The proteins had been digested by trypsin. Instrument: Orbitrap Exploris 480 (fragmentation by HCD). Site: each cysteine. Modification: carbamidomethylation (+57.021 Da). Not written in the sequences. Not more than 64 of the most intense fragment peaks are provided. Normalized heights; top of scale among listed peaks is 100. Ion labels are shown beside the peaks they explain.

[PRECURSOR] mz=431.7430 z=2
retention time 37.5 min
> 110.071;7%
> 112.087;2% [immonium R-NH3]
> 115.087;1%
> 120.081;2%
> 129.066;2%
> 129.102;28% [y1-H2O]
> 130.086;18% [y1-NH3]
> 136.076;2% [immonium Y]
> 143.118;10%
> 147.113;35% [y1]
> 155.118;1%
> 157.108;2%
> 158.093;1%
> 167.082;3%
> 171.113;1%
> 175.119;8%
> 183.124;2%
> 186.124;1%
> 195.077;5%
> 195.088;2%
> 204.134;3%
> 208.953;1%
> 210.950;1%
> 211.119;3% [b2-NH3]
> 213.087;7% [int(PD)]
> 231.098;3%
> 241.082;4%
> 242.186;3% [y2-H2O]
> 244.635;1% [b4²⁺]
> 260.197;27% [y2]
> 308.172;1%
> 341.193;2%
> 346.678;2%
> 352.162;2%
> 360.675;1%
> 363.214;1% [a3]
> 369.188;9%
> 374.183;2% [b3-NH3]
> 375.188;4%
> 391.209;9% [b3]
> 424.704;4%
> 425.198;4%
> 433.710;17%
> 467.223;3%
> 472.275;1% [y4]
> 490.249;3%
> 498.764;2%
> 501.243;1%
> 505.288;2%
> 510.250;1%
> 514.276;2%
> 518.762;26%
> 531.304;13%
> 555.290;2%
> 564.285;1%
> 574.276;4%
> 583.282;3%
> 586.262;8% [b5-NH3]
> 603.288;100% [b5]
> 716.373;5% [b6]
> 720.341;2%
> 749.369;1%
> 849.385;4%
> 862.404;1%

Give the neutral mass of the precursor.
Using (m/z − 1.00728) × 2, the mass is 861.471 Da.

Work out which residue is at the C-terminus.
Lysine (K).

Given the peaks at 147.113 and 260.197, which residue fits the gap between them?
Spacing 113.084 -> leucine or isoleucine (L/I), residue mass 113.084.

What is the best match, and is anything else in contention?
{"RAYPDIK": "highly likely, 90%"}